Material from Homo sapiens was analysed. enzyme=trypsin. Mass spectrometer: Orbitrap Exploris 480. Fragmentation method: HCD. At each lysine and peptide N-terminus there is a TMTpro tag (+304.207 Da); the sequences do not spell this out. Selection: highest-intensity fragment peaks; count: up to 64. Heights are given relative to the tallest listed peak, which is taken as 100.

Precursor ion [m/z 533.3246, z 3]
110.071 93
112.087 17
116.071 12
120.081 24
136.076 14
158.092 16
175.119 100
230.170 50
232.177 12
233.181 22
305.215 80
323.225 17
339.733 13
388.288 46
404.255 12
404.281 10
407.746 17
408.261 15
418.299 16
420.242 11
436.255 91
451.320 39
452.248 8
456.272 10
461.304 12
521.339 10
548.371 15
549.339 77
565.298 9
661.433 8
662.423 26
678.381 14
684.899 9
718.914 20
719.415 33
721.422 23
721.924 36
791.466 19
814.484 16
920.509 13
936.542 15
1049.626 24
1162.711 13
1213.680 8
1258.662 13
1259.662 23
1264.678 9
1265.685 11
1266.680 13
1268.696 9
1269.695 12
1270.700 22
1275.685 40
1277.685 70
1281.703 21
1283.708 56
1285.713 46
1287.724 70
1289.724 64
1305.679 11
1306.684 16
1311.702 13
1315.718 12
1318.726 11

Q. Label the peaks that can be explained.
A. 175.119 [y1] | 339.733 [y3++] | 404.255 [y4++] | 936.542 [y5] | 1049.626 [y6] | 1162.711 [y7] | 436.255 [b1] | 549.339 [b2] | 662.423 [b3] | 791.466 [b4] | 920.509 [b5] | 158.092 [y1-NH3] | 661.433 [y3-NH3] | 408.261 [a1] | 521.339 [a2] | 112.087 [immonium R-NH3] | 305.215 [whole tag]

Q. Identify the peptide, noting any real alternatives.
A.
  MIIEEAKR 0.98

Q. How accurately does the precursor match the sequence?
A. Calculated m/z 533.3246 implies an error of +0.1 ppm.

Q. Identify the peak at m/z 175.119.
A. Assignment for m/z 175.119: y1, i.e. the last residue (R), charge 1+.